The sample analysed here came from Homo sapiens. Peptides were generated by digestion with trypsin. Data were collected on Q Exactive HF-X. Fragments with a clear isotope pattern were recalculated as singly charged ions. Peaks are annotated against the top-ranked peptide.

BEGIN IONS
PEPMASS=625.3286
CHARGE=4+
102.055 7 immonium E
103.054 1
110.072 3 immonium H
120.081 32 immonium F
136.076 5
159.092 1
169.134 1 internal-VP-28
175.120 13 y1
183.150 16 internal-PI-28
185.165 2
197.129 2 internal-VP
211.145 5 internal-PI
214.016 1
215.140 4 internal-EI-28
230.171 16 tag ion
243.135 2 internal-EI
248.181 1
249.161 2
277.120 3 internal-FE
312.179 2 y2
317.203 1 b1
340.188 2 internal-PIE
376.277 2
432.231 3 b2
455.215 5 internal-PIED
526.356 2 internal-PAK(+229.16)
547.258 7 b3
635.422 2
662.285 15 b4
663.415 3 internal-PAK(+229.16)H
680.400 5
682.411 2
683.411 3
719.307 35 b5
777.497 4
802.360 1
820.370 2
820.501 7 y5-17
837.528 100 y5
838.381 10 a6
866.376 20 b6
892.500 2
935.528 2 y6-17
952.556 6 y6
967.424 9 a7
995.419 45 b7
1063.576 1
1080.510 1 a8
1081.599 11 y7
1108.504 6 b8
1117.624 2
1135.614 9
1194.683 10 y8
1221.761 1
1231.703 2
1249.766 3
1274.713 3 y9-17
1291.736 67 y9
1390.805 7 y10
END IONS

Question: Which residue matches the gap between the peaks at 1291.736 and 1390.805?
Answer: Here the gap is 99.069, a match for valine (V) with its residue mass of 99.068.

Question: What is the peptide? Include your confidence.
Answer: (+229.16)-SDDDGFEIVPIEDPAK(+229.16)HR 0.99

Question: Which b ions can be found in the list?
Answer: b1, b2, b3, b4, b5, b6, b7 and b8.

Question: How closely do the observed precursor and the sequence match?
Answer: Against the calculated m/z of 625.3286, the error is -0.1 ppm.